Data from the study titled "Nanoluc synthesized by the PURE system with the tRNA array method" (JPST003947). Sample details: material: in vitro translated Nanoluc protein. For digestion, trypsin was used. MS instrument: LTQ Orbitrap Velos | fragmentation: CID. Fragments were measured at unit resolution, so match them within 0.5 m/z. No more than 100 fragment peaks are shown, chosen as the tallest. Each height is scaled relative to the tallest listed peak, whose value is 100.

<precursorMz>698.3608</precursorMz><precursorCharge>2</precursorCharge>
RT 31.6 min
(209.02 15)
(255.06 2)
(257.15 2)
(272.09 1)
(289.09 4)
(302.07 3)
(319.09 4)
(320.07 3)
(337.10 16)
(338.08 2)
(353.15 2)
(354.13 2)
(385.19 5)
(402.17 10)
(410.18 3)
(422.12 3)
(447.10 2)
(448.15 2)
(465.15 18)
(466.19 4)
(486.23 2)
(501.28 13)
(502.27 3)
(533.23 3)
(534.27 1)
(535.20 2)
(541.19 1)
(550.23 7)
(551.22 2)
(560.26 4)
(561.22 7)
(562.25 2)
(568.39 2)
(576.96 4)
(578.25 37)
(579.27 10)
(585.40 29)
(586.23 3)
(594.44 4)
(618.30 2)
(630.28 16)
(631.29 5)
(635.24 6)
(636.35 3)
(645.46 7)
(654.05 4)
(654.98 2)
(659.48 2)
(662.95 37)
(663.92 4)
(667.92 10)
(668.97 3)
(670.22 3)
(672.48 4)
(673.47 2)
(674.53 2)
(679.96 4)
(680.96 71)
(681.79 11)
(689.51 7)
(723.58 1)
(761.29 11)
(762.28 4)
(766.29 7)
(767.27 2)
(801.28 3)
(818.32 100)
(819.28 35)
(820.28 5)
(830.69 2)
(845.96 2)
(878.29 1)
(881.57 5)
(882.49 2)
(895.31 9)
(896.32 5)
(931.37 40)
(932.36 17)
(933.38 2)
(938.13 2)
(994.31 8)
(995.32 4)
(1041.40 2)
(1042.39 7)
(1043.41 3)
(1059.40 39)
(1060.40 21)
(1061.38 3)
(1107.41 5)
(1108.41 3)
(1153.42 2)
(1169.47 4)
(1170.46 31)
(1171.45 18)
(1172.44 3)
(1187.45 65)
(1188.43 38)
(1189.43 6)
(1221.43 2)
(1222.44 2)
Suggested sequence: AHQQIGMEVLNR - 99%
Calculated monoisotopic mass: 1394.7089 Da
Precursor mass error: -1.3 ppm
Intensity explained: 70%
Measured neutral mass: 1394.707 Da
Cleavage: one end was not made by the enzyme
Order not shown by the fragments: N11-R12
Fragment matches: 289.09: y2, 402.17: y3, 501.28: y4, 630.28: y5, 761.29: y6, 818.32: y7, 931.37: y8, 1059.40: y9, 1187.45: y10, 662.95: y11^2, 209.02: b2, 337.10: b3, 465.15: b4, 578.25: b5, 635.24: b6, 766.29: b7, 895.31: b8, 994.31: b9, 1107.41: b10, 385.19: y3-17, 801.28: y7-17, 1041.40: y9-18, 1169.47: y10-18, 585.40: y10-18^2, 319.09: b3-18, 447.10: b4-18, 448.15: b4-17, 560.26: b5-18, 561.22: b5-17, 550.23: a5, 502.27: y4 13C, 562.25: b5-17 13C, 579.27: b5 13C, 631.29: y5 13C, 636.35: b6 13C, 762.28: y6 13C, 767.27: b7 13C, 819.28: y7 13C, 896.32: b8 13C, 932.36: y8 13C, 995.32: b9 13C, 1060.40: y9 13C, 1108.41: b10 13C, 1188.43: y10 13C